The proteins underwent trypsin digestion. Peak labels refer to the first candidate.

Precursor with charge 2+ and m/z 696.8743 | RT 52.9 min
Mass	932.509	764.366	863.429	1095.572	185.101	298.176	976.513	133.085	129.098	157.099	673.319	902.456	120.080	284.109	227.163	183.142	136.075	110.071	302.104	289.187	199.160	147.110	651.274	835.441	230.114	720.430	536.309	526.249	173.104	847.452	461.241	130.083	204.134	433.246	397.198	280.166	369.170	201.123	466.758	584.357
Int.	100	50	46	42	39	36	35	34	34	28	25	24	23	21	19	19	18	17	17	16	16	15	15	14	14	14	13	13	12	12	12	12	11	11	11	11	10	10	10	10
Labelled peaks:
- y1, 147.11
- y4, 536.31
- y6, 720.43
- y8, 932.51
- y8^2, 466.76
- y9, 1095.57
- b3, 298.18
- b4, 461.24
- b6, 673.32
- b3-H2O, 280.17
- a2, 157.10
- a4, 433.25
- internal PDAIE, 526.25
- imm(F), 120.08
- imm(Y), 136.08
Match: SPIYPDAIEFIK
Probability correct: 99%
Mods: none
Chemical formula: C67H101N13O19
Calculated monoisotopic mass: 1391.7337 Da
Error: +0.3 ppm
Backbone bonds with an ion: 5 of 11
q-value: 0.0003
Precursor neutral mass: 1391.734 Da
Probable second peptide in the scan: EGDILVLMESER (2+), giving y5 651.27, y6 764.37, y7 863.43, y8 976.51